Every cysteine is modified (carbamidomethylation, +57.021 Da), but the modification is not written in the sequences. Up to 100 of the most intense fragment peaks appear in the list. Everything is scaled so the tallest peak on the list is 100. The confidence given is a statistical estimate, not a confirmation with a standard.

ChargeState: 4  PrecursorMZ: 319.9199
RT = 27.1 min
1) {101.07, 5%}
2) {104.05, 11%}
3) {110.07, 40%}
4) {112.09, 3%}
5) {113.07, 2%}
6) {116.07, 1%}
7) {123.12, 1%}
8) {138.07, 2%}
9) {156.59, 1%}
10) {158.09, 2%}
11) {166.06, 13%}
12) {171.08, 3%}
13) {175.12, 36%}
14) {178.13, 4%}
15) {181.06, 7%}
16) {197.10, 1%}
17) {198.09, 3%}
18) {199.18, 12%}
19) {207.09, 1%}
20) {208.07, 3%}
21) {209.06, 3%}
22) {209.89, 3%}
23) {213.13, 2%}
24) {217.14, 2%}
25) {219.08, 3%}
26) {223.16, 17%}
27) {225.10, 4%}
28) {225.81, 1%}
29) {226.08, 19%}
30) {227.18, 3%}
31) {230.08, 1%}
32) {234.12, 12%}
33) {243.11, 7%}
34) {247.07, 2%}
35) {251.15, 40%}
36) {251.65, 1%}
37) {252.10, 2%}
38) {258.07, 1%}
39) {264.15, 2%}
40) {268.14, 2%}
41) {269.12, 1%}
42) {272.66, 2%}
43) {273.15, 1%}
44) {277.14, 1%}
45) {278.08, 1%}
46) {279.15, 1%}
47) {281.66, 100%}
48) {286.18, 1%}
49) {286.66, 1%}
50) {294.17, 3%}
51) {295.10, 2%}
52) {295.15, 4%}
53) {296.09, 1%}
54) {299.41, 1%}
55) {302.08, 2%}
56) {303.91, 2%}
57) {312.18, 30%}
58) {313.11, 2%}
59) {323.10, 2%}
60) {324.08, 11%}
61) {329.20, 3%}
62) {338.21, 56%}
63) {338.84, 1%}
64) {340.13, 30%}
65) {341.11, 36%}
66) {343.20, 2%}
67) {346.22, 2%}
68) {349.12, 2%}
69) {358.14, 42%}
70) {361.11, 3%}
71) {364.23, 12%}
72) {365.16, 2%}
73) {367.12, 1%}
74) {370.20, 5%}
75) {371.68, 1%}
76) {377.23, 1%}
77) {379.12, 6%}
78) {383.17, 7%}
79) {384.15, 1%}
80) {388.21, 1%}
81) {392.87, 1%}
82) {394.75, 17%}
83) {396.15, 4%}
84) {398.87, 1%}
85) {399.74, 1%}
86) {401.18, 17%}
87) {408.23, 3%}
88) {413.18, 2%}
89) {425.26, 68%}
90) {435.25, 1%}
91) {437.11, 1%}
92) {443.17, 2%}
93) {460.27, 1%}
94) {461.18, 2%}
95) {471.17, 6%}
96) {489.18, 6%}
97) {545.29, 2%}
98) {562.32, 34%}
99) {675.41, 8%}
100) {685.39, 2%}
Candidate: QNDMILHLHR, 99%
Modified residues: none
Molecular formula: C54H89N19O15S
Mass error: -0.1 ppm
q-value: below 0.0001
Observed mass: 1275.650 Da
Matched peaks:
101.07	a1
104.05	imm. M
110.07	imm. H
112.09	imm. R-NH3
156.59	y2 2+
158.09	y1-NH3
175.12	y1
199.18	internal-IL-CO
213.13	y3 2+
219.08	internal-DM-CO
223.16	internal-LH-CO
225.10	b2-H2O
225.81	y5 3+
226.08	b2-NH3
227.18	internal-IL
230.08	internal-ND
243.11	b2
247.07	internal-DM
251.15	internal-LH
273.15	y4-NH3 2+
281.66	y4 2+
294.17	y2-H2O
295.15	y2-NH3
312.18	y2
338.21	y5 2+
340.13	b3-H2O
341.11	b3-NH3
358.14	b3
361.11	internal-NDM
364.23	internal-ILH
388.21	internal-HLH
394.75	y6 2+
408.23	y3-NH3
425.26	y3
460.27	y7 2+
461.18	a4
471.17	b4-H2O
489.18	b4
545.29	y4-NH3
562.32	y4
675.41	y5

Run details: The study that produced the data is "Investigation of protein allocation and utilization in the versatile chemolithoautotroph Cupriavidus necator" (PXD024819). Sample species: Cupriavidus necator H16. Sample details: strain: H16 (DSM 428); genome: GCA_000009285.2; material: whole cells; setting: chemostat steady state; medium: minimal medium, ammonium limitation (fructose carbon source); dilution rate: 0.20 per hour. Protease used: trypsin. The instrument was Q Exactive HF, and the fragmentation method was HCD.